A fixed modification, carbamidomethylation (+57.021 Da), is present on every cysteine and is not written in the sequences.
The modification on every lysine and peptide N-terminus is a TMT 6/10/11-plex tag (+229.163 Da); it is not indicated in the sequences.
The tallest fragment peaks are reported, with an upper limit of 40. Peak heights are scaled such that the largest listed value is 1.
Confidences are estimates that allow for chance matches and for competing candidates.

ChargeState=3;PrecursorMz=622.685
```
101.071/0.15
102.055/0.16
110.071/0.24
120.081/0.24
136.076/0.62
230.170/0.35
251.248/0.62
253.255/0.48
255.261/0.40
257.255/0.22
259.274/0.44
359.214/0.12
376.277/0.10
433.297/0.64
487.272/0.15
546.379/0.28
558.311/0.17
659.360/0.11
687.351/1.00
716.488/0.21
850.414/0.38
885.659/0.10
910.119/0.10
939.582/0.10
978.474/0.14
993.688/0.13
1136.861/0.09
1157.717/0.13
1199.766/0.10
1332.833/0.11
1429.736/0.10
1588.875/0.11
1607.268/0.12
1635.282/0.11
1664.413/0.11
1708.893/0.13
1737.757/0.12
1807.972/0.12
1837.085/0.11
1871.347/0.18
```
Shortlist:
  EQAEYQATGLIGK: 0.99
Formula: C77[13C]8H138N18[15N]2O26; Theoretical neutral mass: 1865.0300 Da; Matched intensity: 49%; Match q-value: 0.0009; Organism: Mytilus galloprovincialis; Measured neutral mass: 1865.033 Da
Assignments: immonium Q = 101.071 | immonium E = 102.055 | immonium Y = 136.076 | cleaved tag = 230.170 | b1 = 359.214 | y1 = 376.277 | y2 = 433.297 | b2 = 487.272 | y3 = 546.379 | b3 = 558.311 | a4 = 659.360 | b4 = 687.351 | y5 = 716.488 | b5 = 850.414 | b6 = 978.474

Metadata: Sample from Mytilus galloprovincialis. The sample: run type: fraction series; material: hemocytes; tmt mix: 5 control and 5 Vibrio splendidus infected pools; fraction: high pH fraction 4. Cleavage enzyme: trypsin. Instrument used: LTQ Orbitrap Elite.